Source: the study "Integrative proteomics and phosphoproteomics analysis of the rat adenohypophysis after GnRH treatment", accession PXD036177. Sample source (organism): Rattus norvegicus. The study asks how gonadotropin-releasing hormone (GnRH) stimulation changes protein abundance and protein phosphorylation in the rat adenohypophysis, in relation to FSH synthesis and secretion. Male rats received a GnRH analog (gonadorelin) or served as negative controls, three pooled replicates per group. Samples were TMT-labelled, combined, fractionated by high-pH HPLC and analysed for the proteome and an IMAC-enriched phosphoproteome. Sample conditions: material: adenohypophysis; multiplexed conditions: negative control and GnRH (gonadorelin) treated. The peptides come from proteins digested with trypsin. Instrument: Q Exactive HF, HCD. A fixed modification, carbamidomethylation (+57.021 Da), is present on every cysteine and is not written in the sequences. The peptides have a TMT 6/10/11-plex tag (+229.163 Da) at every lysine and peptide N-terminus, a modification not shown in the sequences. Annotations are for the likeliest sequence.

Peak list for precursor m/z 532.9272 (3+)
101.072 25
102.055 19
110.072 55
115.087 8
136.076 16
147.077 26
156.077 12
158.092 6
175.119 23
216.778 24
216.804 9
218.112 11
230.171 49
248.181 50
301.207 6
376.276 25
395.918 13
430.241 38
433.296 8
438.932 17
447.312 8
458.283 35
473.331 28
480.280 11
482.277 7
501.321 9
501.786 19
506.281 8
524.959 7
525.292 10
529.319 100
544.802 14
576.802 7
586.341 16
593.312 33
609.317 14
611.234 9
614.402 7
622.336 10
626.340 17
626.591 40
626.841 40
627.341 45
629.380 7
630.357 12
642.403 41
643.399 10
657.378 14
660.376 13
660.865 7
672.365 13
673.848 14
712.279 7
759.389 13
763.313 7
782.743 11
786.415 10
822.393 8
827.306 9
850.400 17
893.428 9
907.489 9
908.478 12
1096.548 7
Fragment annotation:
m/z 156.08: y1
m/z 611.23: y5
m/z 712.28: y6
m/z 827.31: y7
m/z 458.28: b2
m/z 529.32: b3
m/z 642.40: b4
m/z 763.31: y7-CH4SO
m/z 501.32: a3
m/z 101.07: imm. Q
m/z 110.07: imm. H
m/z 230.17: intact tag
Sequence: LDALQDTGM[Oxidation]NHH
Reliability: 98%
Alternative assignments: n/a
Molecular formula: C63[13C]4H106N19[15N]O23S
Precursor error: +2.0 ppm
Share of listed intensity explained: 30%
Cleavages seen: 7 of 11
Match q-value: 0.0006
Protein: Nucleobindin-2 (Nucb2, Q9JI85)
Residues: 122-133
Species: Rattus norvegicus
Precursor neutral mass: 1595.760 Da
Cleavage: one end was not made by the enzyme
Residues the ladder does not order: L1-D2, G8-H11